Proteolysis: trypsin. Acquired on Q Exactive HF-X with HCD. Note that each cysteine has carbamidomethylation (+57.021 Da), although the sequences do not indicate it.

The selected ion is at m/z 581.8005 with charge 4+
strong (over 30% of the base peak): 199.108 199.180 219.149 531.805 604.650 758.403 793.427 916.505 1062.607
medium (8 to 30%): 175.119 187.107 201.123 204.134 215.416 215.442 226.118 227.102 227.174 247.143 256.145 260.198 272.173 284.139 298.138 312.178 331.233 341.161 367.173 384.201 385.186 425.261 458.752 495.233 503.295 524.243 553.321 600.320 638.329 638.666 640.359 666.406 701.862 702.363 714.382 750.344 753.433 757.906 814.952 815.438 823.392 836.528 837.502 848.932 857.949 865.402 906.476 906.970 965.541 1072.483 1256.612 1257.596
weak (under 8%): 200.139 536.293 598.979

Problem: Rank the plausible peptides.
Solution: AGPWTPEASVEHPEAVLQLHR - 99%

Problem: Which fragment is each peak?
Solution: 175.12 y1, 226.12 b3, 298.14 int(PEA), 312.18 y2, 341.16 int(GPW), 385.19 int(PWT), 425.26 y3, 495.23 b5-H2O, 531.81 y9 2+, 536.29 y4-NH3, 553.32 y4, 604.65 y16 3+, 638.33 y17 3+, 638.67 y17 3+ M+1, 666.41 y5, 714.38 y12 2+, 757.91 y13 2+, 793.43 y14 2+, 848.93 y15-H2O 2+, 857.95 y15 2+, 906.48 y16 2+, 906.97 y16 2+ M+1, 965.54 y8, 1062.61 y9

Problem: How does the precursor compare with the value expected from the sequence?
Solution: The theoretical m/z is 581.8000, which gives an error of +0.8 ppm.

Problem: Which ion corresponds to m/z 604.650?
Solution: The peak at m/z 604.650 is the ion y16 3+, which here means the last 16 residues (PEASVEHPEAVLQLHR), charge 3+.

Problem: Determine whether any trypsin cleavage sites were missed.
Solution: No, none.